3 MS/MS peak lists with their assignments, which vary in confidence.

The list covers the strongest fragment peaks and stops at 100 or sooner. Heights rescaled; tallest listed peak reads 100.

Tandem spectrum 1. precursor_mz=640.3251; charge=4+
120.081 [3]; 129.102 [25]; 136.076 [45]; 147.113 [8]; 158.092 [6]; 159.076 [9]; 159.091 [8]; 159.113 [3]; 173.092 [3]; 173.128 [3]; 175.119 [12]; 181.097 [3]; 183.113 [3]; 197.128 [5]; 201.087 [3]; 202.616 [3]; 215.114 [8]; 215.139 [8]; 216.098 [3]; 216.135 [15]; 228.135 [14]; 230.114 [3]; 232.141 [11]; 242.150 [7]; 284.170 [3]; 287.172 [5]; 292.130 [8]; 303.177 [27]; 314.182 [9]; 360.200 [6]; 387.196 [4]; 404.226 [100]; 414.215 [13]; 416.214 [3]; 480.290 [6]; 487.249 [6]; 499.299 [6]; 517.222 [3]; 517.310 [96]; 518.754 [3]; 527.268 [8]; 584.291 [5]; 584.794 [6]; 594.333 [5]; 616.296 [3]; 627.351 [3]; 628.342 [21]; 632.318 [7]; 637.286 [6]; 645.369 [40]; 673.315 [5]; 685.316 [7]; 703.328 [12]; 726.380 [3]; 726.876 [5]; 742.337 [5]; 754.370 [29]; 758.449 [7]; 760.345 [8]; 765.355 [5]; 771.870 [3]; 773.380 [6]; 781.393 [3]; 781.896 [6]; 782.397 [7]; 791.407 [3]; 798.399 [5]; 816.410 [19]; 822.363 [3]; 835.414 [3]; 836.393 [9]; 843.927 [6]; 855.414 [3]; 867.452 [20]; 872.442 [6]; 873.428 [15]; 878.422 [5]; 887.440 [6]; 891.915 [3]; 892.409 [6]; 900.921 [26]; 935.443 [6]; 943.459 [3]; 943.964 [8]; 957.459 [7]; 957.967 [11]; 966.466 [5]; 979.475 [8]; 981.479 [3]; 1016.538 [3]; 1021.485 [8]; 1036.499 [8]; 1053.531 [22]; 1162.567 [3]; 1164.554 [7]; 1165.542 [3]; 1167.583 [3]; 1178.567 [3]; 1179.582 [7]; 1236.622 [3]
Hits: {"SKAEAESLYQSK[Carbamidomethyl]YEELQITAGR": "very weak, 35%", "SKAEAE[Carbamidomethyl]SLYQSKYEELQITAGR": "very weak, 25%", "SKAEAESLYQSKYE[Carbamidomethyl]ELQITAGR": "very weak, 5%"}
Fragment matches for the first candidate: immonium Y (136.08), y1-NH3 (158.09), int TA (173.09), y1 (175.12), int IT-H2O (197.13), int AE (201.09), y4 2+ (202.62), y2-NH3 (215.11), int IT (215.14), int QS (216.10), b2 (216.14), int TAG (230.11), y2 (232.14), int LQ (242.15), b3 (287.17), int YQ (292.13), y3 (303.18), y6-H2O 2+ (314.18), y4-NH3 (387.20), y4 (404.23), b4 (416.21), b5 (487.25), y5-H2O (499.30), y5 (517.31), y13 3+ (527.27), b6 (616.30), y6-H2O (627.35), y6-NH3 (628.34), y6 (645.37), b7-H2O (685.32), b7 (703.33), y12 2+ (726.38), y12 2+ isotope (726.88), y7 (758.45), b13 2+ (771.87), y13-H2O 2+ (781.39), y13-NH3 2+ (781.90), y13-NH3 2+ isotope (782.40), b8-H2O (798.40), b8 (816.41), b14 2+ (836.39), b15-H2O 2+ (891.92), b15-NH3 2+ (892.41), b15 2+ (900.92), b16 2+ (957.46), b16 2+ isotope (957.97), b9 (979.48), y9 (1016.54), b17 2+ (1021.49), y10-NH3 (1162.57)

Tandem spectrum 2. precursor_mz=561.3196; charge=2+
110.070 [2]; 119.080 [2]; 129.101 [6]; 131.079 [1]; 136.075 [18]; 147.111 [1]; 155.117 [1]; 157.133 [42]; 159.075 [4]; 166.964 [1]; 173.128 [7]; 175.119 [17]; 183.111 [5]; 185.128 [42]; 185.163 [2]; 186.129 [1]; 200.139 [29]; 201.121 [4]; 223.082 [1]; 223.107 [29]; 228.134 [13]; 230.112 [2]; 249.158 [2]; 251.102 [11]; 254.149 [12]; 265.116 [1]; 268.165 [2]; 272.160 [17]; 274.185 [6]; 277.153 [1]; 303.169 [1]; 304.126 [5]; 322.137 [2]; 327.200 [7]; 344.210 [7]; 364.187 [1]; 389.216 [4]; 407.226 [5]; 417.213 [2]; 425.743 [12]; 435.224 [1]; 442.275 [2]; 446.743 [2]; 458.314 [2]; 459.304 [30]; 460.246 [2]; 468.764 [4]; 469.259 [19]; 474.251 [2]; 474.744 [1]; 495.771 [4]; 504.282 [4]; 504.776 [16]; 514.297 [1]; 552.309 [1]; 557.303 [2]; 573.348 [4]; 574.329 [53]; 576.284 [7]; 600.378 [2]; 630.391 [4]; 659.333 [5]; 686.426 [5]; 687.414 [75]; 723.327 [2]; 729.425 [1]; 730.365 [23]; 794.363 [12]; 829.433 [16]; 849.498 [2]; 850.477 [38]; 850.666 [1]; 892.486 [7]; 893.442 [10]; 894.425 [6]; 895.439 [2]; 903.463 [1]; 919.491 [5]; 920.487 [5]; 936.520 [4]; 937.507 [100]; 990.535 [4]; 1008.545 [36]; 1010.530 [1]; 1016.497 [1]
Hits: {"LASYLDK[Carbamidomethyl]VR": "moderate, 75%"}
Fragment matches: immonium Y (136.08), a2 (157.13), int AS (159.08), y1 (175.12), b2 (185.13), b2 isotope (186.13), int SY-CO (223.11), int YL-CO (249.16), int SY (251.10), b3-H2O (254.15), b3 (272.16), y2 (274.19), int YL (277.15), int ASY-H2O (304.13), int ASY (322.14), y5 2+ (344.21), int SYL (364.19), a4 (407.23), b4-H2O (417.21), y6 2+ (425.74), b4 (435.22), y3-NH3 (442.28), y3 (459.30), y7 2+ (469.26), y8-H2O 2+ (495.77), y8 2+ (504.78), precursor-H2O 2+ (552.31), y4-NH3 (557.30), y4 (574.33), y5 (687.41), y6 (850.48), y7-H2O (919.49), y7-NH3 (920.49), y7 (937.51), y8-H2O (990.54), y8 (1008.55)

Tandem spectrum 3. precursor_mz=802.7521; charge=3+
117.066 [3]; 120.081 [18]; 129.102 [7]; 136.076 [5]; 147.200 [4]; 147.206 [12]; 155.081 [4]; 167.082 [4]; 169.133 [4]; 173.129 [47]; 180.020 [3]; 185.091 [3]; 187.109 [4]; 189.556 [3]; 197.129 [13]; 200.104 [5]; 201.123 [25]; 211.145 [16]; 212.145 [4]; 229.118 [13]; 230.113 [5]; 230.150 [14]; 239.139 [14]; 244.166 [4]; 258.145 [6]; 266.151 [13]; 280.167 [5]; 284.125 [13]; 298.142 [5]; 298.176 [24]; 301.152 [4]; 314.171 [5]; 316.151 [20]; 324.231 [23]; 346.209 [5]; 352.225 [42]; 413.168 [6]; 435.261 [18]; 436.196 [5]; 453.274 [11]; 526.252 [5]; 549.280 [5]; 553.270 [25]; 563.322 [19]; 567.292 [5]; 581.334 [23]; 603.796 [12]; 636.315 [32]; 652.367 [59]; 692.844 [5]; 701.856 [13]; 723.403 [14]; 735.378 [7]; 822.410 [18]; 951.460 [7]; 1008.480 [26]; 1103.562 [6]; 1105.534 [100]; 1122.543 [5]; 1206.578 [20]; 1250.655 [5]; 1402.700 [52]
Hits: {"SLDLDSIIAEVKAQYED[Carbamidomethyl]IAQK": "very weak, 20%", "SLDLDSIIAEVKAQYE[Carbamidomethyl]DIAQK": "very weak, 15%"}
Fragment matches for the first candidate: y1-H2O (129.10), immonium Y (136.08), a2 (173.13), b2 (201.12), y4 2+ (230.15), y2-NH3 (258.15), b3-H2O (298.14), int IAE (314.17), b3 (316.15), y3 (346.21), y8 2+ (526.25), y9-NH3 2+ (553.27), y19 2+ (1103.56), y9 (1122.54), y10 (1250.66)

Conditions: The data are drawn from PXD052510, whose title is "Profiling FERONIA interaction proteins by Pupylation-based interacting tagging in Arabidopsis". Species: Arabidopsis thaliana. The study profiles proteins interacting with the receptor kinase FERONIA in Arabidopsis using pupylation-based proximity tagging (PUP-IT) with FLAG-PupE enrichment. Protoplasts transiently expressing FER-PafA (or PafA alone) and seedlings or flowers of an estradiol-inducible PUP-IT FER transgenic line (estradiol versus DMSO) were analysed in triplicate. Protease: trypsin. Setup: Orbitrap Fusion Lumos, HCD.